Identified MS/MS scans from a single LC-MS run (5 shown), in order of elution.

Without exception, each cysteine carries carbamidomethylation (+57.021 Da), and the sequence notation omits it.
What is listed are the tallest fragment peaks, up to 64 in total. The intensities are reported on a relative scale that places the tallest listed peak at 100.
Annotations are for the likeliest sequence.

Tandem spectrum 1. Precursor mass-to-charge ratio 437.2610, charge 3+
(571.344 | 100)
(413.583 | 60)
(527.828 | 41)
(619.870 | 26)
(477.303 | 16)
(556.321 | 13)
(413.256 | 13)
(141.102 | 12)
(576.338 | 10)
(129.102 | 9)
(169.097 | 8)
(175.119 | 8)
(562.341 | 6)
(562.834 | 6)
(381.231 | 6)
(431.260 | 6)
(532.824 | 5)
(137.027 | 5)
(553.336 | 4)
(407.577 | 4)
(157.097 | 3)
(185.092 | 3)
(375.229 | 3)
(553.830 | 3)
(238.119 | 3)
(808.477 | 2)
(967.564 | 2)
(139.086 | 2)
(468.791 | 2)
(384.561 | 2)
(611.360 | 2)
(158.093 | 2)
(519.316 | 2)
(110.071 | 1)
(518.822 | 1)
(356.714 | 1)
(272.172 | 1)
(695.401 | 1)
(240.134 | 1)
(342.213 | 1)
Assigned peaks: a2 (141.102) | PS-CO internal (157.097) | y1-NH3 (158.093) | b2 (169.097) | y1 (175.119) | PS internal (185.092) | b3-H2O (238.119) | PAA internal (240.134) | y7++ (356.714) | y11+++ (381.231) | y8++ (413.256) | y12+++ (413.583) | prec-H2O+++ (431.260) | y9-NH3++ (468.791) | y9++ (477.303) | y10-H2O++ (518.822) | y10-NH3++ (519.316) | y10++ (527.828) | y6 (556.321) | y11-H2O++ (562.341) | y11-NH3++ (562.834) | y11++ (571.344) | y12-NH3++ (611.360) | y12++ (619.870) | y7-NH3 (695.401) | y8-NH3 (808.477)
Ranked matches: {"APSTKLRPAAAAR": 0.99}
Precursor error: -1.1 ppm | Cleavages seen: 8 of 12 | Species: Homo sapiens | Neutral mass: 1308.761 Da

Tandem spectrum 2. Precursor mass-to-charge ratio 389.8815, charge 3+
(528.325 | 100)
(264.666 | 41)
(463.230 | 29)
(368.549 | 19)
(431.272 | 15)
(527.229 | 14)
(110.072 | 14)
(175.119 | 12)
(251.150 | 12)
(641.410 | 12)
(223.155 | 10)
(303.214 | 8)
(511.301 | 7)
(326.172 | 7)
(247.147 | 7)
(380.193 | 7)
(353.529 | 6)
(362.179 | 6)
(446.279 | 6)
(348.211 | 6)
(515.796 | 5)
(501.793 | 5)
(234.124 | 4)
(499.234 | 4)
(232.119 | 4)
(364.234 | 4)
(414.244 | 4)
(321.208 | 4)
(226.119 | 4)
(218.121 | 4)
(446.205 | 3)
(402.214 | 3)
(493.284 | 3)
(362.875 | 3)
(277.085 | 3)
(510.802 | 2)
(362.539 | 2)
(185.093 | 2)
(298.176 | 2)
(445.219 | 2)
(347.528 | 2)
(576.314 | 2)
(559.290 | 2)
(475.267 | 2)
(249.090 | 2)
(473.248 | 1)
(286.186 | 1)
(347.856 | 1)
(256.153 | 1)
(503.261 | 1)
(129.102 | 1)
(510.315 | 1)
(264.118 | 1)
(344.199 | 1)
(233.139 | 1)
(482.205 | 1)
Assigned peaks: imm. H (110.072) | y1 (175.119) | LH-CO internal (223.155) | PQ internal (226.119) | a2 (249.090) | LH internal (251.150) | y4-NH3++ (256.153) | b4++ (264.118) | y4++ (264.666) | b2 (277.085) | y2-NH3 (286.186) | y2 (303.214) | y5++ (321.208) | b3-CH4SO (326.172) | a3 (362.179) | LHI internal (364.234) | prec-CH4SO+++ (368.549) | ELH internal (380.193) | y3-NH3 (414.244) | y3 (431.272) | y7++ (446.279) | b4-CH4SO (463.230) | a4 (499.234) | y8-H2O++ (501.793) | y4-H2O (510.315) | y8++ (510.802) | y4-NH3 (511.301) | b4 (527.229) | y4 (528.325) | b5-CH4SO (576.314) | y5 (641.410)
Ranked matches: {"M(+15.99)ELHIPQKR": 0.99}
Precursor error: -0.3 ppm | Cleavages seen: 7 of 8 | Species: Homo sapiens | Neutral mass: 1166.623 Da

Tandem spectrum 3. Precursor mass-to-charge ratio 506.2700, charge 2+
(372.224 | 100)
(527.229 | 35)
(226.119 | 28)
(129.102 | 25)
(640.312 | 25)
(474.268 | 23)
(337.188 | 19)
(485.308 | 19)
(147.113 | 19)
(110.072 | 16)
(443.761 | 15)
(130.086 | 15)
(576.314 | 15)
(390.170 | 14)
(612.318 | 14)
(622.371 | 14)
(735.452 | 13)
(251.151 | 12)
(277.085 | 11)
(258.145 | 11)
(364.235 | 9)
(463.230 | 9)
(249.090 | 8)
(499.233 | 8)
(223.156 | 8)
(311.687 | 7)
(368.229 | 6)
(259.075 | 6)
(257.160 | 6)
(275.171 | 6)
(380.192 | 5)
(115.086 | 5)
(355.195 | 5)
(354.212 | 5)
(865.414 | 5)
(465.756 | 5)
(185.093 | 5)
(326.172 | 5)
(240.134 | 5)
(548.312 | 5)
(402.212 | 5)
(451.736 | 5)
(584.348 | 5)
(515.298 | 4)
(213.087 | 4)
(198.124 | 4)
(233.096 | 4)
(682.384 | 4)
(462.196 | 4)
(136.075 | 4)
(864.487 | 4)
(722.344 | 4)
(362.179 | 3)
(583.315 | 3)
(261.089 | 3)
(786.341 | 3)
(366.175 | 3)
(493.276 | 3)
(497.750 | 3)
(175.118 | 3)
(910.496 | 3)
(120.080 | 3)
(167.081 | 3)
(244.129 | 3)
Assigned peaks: imm. H (110.072) | y1-H2O (129.102) | y1-NH3 (130.086) | y1 (147.113) | PQ-CO internal (198.124) | b2-CH4SO (213.087) | LH-CO internal (223.156) | PQ internal (226.119) | a2 (249.090) | LH internal (251.151) | y2-H2O (257.160) | y2-NH3 (258.145) | b2-H2O (259.075) | y2 (275.171) | b2 (277.085) | y5++ (311.687) | b3-CH4SO (326.172) | y3-H2O (354.212) | y3-NH3 (355.195) | a3 (362.179) | LHI internal (364.235) | y6++ (368.229) | y3 (372.224) | ELH internal (380.192) | b3 (390.170) | b4-CH4SO (463.230) | prec-CH4SO++ (474.268) | y4 (485.308) | ELHI internal (493.276) | prec-NH3++ (497.750) | a4 (499.233) | b4 (527.229) | b5-CH4SO (576.314) | a5 (612.318) | y5 (622.371) | b5 (640.312) | y6 (735.452) | y7 (864.487)
Ranked matches: {"M(+15.99)ELHIPQK": 0.99}
Precursor error: +3.5 ppm | Cleavages seen: 7 of 7 | Species: Homo sapiens | Neutral mass: 1010.525 Da

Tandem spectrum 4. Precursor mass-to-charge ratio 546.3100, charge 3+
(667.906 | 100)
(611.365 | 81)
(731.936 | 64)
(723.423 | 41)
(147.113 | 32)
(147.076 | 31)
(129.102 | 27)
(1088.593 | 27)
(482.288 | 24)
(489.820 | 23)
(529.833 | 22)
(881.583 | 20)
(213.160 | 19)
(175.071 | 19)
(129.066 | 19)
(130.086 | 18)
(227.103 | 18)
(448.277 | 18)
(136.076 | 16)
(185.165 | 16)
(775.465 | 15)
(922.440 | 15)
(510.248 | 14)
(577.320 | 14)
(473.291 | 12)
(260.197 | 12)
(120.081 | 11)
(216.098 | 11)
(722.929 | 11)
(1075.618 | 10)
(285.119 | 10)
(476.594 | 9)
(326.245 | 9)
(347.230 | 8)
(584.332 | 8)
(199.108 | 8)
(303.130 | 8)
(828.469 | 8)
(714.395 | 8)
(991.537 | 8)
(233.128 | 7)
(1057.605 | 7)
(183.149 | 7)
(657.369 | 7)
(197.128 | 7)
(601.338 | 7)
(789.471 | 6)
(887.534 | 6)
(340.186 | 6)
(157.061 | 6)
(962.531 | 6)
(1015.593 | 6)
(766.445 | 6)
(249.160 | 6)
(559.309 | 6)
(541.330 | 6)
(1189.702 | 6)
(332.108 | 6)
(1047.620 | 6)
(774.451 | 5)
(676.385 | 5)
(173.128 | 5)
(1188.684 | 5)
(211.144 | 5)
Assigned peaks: y1-H2O (129.102) | y1-NH3 (130.086) | imm. Y (136.076) | a2 (147.076) | y1 (147.113) | b2-H2O (157.061) | b2 (175.071) | LV-CO internal (185.165) | LV internal (213.160) | SQ internal (216.098) | y2 (260.197) | b3-H2O (285.119) | b3 (303.130) | y3 (347.230) | y4 (448.277) | y8++ (473.291) | y9++ (529.833) | y5-H2O (559.309) | y5 (577.320) | y10++ (611.365) | y11++ (667.906) | y6 (676.385) | y12-H2O++ (722.929) | y12-NH3++ (723.423) | y12++ (731.936) | y13-H2O++ (766.445) | y7 (789.471)
Ranked matches: {"SSQLYLRLVETSLK": 0.90}
Precursor error: -7.0 ppm | Cleavages seen: 12 of 13 | Species: Homo sapiens | Neutral mass: 1635.908 Da

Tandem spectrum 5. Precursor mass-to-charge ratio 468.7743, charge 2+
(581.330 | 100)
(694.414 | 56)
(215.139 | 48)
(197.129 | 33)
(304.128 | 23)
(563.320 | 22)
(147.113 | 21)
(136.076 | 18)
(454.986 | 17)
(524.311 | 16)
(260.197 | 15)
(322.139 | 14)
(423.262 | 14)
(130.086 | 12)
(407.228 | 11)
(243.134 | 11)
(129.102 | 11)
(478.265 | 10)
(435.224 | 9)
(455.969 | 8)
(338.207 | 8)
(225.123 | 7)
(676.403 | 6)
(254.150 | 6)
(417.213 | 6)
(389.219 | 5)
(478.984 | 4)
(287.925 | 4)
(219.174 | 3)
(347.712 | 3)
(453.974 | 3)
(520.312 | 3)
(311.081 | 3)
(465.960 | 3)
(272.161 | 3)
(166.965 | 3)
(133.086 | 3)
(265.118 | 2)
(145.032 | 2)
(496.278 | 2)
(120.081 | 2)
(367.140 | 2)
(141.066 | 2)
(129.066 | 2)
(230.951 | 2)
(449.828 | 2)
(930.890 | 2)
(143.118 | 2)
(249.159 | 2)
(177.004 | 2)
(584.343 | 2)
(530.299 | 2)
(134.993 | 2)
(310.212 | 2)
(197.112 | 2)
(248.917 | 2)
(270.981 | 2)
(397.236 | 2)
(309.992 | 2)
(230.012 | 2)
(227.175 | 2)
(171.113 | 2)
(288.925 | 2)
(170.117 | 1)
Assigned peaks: y1-H2O (129.102) | y1-NH3 (130.086) | imm. Y (136.076) | LG-CO internal (143.118) | y1 (147.113) | LG internal (171.113) | a2 (215.139) | b2-H2O (225.123) | LL internal (227.175) | b2 (243.134) | LGT-H2O internal (254.150) | y2 (260.197) | TY internal (265.118) | LGT internal (272.161) | GTY-H2O internal (304.128) | GTY internal (322.139) | b3-H2O (338.207) | y6++ (347.712) | y3 (423.262) | LGTY internal (435.224) | b5-H2O (496.278) | y4 (524.311) | y5-H2O (563.320) | y5 (581.330) | y6-H2O (676.403) | y6 (694.414)
Ranked matches: {"ELLGTYIK": 0.99}
Precursor error: +1.3 ppm | Cleavages seen: 6 of 7 | Species: Homo sapiens | Neutral mass: 935.534 Da

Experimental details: Taxon: Homo sapiens. Digestion protease: trypsin. The data were collected using HCD fragmentation.